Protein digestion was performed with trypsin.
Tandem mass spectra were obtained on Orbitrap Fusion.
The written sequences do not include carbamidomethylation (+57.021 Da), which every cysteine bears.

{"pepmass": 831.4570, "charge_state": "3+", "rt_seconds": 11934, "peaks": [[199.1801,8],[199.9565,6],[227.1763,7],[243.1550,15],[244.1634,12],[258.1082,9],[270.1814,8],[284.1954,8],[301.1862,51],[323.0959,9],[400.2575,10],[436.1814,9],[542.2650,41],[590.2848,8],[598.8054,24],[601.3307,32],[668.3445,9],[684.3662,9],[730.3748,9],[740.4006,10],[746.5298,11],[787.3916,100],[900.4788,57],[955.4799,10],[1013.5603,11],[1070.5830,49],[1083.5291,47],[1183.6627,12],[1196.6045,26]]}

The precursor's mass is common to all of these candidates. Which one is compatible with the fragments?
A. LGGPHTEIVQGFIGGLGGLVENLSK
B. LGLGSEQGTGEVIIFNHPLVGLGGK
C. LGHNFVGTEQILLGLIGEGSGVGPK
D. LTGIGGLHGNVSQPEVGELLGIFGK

Answer: C (LGHNFVGTEQILLGLIGEGSGVGPK). Matched b and y ions by option: 0 for A, 1 for B, 16 for C and 0 for D.

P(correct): 99%
What each peak is:
y2: 244.1634
y3: 301.1862
y4: 400.2575
y7: 601.3307
y8: 730.3748
y9: 787.3916
y10: 900.4788
y11: 1013.5603
y12: 1070.5830
y13: 1183.6627
b6: 668.3445
b10: 1083.5291
b10²⁺: 542.2650
b11: 1196.6045
b11²⁺: 598.8054
b14²⁺: 740.4006
b11-NH3²⁺: 590.2848
internal IL-CO: 199.1801
internal IL: 227.1763
internal EQ: 258.1082
internal LLG: 284.1954